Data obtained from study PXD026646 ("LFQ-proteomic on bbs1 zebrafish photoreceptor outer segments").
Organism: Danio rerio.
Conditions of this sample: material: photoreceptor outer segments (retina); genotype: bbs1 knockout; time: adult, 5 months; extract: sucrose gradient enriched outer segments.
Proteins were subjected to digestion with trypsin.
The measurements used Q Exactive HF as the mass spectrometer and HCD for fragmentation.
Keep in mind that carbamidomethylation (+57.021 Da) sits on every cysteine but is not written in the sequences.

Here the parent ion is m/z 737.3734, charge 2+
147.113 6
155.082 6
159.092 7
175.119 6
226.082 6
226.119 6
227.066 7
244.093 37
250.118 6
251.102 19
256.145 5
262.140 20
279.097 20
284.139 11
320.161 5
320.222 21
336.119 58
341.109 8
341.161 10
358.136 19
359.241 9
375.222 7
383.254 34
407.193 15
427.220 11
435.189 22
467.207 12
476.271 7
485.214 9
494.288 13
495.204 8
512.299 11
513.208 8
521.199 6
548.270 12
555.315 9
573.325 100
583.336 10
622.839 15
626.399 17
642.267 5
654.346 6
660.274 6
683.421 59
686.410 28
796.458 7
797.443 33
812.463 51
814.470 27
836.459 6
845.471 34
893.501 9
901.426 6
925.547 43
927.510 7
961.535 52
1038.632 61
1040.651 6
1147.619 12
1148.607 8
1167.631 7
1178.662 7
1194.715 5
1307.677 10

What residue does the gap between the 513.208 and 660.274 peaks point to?
The gap equals 147.066 and corresponds to phenylalanine (F), which has a residue mass of 147.068.

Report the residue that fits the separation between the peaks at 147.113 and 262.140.
The residue mass of aspartate (D) is 115.027, which matches the gap of 115.027.

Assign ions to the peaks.
y1 = 147.113, y2 = 262.140, y3 = 375.222, y4 = 476.271, y5 = 573.325, y6 = 686.410, y7 = 814.470, y8 = 961.535, y9 = 1147.619, y10^2 = 622.839, b5 = 513.208, b6 = 660.274, b8 = 901.426, y5-H2O = 555.315, y7-H2O = 796.458, y7-NH3 = 797.443, b5-H2O = 495.204, b6-H2O = 642.267, a5 = 485.214, internal GPW = 341.161, internal PTID = 427.220, W immonium = 159.092

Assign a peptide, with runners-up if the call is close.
{"GDGPWFQIPTIDK": "99%"}
Apparently also in the isolation window: DYGVLLEGPGIALR (2+, m/z 736.91): y1 = 175.119, b2 = 279.097, b3 = 336.119, y3 = 359.241, b4 = 435.189, b5 = 548.270, y6 = 626.399, y7 = 683.421, y8 = 812.463, y9 = 925.547, y10 = 1038.632, y12 = 1194.715